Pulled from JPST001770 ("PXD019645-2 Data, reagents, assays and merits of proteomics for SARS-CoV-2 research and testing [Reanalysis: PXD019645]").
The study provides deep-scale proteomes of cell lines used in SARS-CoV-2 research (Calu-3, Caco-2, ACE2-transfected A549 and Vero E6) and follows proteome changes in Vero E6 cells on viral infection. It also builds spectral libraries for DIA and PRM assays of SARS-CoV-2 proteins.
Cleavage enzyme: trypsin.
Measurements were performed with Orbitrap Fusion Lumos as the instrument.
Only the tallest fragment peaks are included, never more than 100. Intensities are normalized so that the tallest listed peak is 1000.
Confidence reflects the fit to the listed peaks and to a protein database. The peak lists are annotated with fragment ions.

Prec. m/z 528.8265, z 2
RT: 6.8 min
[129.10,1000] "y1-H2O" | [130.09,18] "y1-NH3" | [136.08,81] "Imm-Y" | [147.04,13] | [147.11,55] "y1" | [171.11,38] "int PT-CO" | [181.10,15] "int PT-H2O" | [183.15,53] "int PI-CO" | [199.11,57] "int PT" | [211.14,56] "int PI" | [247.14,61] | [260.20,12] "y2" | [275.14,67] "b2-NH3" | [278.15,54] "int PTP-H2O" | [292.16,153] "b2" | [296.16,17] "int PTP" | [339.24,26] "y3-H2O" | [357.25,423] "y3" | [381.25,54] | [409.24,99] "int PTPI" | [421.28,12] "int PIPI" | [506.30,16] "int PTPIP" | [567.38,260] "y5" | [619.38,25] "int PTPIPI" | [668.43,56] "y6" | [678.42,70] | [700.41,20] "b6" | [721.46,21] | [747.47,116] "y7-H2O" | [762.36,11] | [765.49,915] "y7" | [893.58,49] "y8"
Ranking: {"YKPTPIPIK": 0.99}
Calculated mass: 1055.6379 Da | Explained intensity: 94% | Backbone bonds with an ion: 7 of 8 | Measured neutral mass: 1055.638 Da